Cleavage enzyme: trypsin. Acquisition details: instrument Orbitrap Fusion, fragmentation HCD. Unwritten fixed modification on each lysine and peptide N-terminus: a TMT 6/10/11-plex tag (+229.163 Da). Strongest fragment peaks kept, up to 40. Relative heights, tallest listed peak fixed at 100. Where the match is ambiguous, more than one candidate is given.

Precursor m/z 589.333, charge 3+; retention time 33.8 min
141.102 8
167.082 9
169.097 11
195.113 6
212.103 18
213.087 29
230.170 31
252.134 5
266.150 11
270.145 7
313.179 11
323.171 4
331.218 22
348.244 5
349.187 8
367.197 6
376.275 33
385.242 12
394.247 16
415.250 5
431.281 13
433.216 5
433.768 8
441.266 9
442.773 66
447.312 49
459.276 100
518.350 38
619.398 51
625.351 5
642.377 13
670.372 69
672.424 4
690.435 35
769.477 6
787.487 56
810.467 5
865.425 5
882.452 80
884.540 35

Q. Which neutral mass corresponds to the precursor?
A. 1764.977 Da = 3 × (m/z − 1.00728).

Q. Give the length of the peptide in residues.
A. Peptide length = 13 residues.

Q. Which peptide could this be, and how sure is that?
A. TQPNPDPPATAAK
Estimated probability: 99%
Runners-up: none in contention

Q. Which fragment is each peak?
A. b2 = 459.276; b6 = 882.452; b4 = 670.372; y7++ = 442.773; y6 = 787.487; y4 = 619.398; y2 = 447.312; y3 = 518.350; y5 = 690.435; y7 = 884.540; y1 = 376.275; tag ion = 230.170; int PD = 213.087; b1 = 331.218; int PN = 212.103; y6++ = 394.247; a2 = 431.281; a4 = 642.377; y6-H2O++ = 385.242; int PPA = 266.150; int PA = 169.097; b2-H2O = 441.266; int PA-CO = 141.102; y7-H2O++ = 433.768; int PAT = 270.145; int PP = 195.113; int PPAT = 367.197; y6-H2O = 769.477; b6-NH3 = 865.425; int PAT-H2O = 252.134; y5-H2O = 672.424

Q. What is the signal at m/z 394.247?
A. mz=394.247; ion=y6++; description=the last 6 residues (PATAAK), charge 2+

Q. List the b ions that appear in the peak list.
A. b1, b2, b4 and b6.

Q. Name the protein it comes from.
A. E3 SUMO-protein ligase RanBP2 (Nup358, A0A0B4K7J2), residues 1491 to 1503.

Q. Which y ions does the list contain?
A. y1, y2, y3, y4, y5, y6 and y7.